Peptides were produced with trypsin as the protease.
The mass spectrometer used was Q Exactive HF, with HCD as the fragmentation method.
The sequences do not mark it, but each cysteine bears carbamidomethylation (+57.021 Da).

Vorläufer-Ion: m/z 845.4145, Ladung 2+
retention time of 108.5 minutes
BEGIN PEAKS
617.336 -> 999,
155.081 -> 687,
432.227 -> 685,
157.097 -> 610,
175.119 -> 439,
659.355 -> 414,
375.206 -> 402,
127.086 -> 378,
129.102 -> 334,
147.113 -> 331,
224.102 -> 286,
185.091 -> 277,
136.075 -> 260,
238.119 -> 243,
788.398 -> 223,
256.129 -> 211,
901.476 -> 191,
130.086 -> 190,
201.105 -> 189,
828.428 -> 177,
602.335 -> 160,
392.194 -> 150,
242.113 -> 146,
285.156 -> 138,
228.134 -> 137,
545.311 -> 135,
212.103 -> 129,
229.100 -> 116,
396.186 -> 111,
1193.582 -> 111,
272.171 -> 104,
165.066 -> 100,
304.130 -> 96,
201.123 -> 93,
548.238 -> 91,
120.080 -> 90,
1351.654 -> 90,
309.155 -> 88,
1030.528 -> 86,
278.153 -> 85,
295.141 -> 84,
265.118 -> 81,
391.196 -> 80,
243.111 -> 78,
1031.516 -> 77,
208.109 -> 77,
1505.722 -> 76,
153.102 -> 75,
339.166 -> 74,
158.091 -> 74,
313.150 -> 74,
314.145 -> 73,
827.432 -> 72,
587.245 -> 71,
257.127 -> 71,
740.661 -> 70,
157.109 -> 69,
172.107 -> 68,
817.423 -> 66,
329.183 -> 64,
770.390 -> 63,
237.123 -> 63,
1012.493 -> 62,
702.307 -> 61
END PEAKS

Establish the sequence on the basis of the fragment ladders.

In neutral form, the 2+ precursor at m/z 845.4145 has a mass of 1688.814 Da.

y series, C-terminal end first, starting from the mass of water plus a proton (19.018):
y1 147.113: +128.095 = K
y2 278.153: +131.040 = M
y3 375.206: +97.053 = P
y4 432.227: +57.021 = G
y5 545.311: +113.084 = L/I
y6 602.335: +57.024 = G
y7 659.355: +57.020 = G
y8 788.398: +129.043 = E
y9 901.476: +113.078 = L/I
y10 1030.528: +129.052 = E
y11 1193.582: +163.054 = Y
y13 1351.654: +158.072 = a gap (could be A + S, or G + T, in either order)
y15 1505.722: +154.068 = a gap (could be G + P, in either order)
What is left from the last y ion to MH+: 184.10 = a gap (could be P + S, in either order)

b series, read from the N-terminus, beginning at a proton (1.007):
b2 185.091: +184.084 = a gap (could be P + S, in either order)
b3 242.113: +57.022 = G
b4 339.166: +97.053 = P
b5 396.186: +57.020 = G

Across the two ladders, b 396.186 to the complement of y 1193.582: 101.06 = T

Result: <gap 184.084>GPGTYELEGGLGPMK, incomplete where a mass is shown. L is written for L/I.

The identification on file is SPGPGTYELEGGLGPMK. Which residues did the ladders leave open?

184.084: SP, 184.085 by calculation
Whole peptide: calculated 1688.808 Da, measured 1688.814.

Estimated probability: 99%
Fragment assignments: 155.081 is internal PG | 432.227 is y4 | 157.097 is a2 | 659.355 is y7 | 375.206 is y3 | 127.086 is internal PG-28 | 129.102 is y1-18 | 147.113 is y1 | 224.102 is b3-18 | 185.091 is b2 | 136.075 is imm Y | 238.119 is internal PGT-18 | 788.398 is y8 | 256.129 is internal PGT | 901.476 is y9 | 130.086 is y1-17 | 201.105 is internal PM-28 | 602.335 is y6 | 242.113 is b3 | 285.156 is internal GGLG | 228.134 is internal GGL | 545.311 is y5 | 212.103 is internal GPG | 229.100 is internal PM | 396.186 is b5 | 1193.582 is y11 | 548.238 is internal PGTYE | 1351.654 is y13 | 309.155 is internal PGPG | 1030.528 is y10 | 278.153 is y2 | 265.118 is internal TY | 1505.722 is y15 | 339.166 is b4 | 313.150 is internal GPGT | 770.390 is y8-18 | 237.123 is internal TY-28